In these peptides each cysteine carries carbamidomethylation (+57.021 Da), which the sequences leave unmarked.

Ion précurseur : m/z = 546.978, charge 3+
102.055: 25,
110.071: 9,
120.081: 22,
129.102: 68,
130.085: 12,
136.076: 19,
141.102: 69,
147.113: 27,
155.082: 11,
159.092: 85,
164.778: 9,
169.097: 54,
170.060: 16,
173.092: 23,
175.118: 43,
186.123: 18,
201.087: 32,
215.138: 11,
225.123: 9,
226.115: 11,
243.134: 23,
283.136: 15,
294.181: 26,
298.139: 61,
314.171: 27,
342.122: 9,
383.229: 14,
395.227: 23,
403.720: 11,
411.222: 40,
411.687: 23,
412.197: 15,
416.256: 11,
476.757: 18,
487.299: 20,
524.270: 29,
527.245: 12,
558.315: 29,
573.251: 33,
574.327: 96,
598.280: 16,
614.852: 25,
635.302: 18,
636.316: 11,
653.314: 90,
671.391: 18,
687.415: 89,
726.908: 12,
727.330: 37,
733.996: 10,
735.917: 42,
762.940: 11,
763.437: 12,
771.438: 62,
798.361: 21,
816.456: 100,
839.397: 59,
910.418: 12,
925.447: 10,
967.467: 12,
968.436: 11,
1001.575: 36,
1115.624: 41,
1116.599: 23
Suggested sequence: PAEILNGKEISAQIR
ID confidence: very high, 99%
PTMs: none
Theoretical neutral mass: 1637.9101 Da
Intensity explained: 56%
Source protein: C-1-tetrahydrofolate synthase, cytoplasmic (MTHFD1, P11586)
Position in protein: 3-17
Observed mass: 1637.912 Da
Order taken from the database: G7-K8, Q13-I14
Fragment annotation:
imm E	102.055
a2	141.102
b2	169.097
AE-CO internal	173.092
y1	175.118
GK internal	186.123
AE internal	201.087
EI-CO internal	215.138
EI-H2O internal	225.123
EI internal	243.134
b3	298.139
AEI internal	314.171
a4	383.229
b8-NH3²⁺	403.720
b4	411.222
y3	416.256
b9²⁺	476.757
y4	487.299
y10²⁺	558.315
y5	574.327
y11²⁺	614.852
y12²⁺	671.391
y6	687.415
y13-H2O²⁺	726.908
y13²⁺	735.917
y14²⁺	771.438
y7	816.456
y9	1001.575
y10	1115.624

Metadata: The sample is from Homo sapiens. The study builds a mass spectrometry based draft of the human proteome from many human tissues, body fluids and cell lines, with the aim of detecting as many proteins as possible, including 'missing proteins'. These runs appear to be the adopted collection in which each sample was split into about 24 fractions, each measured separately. Fragmentation: HCD.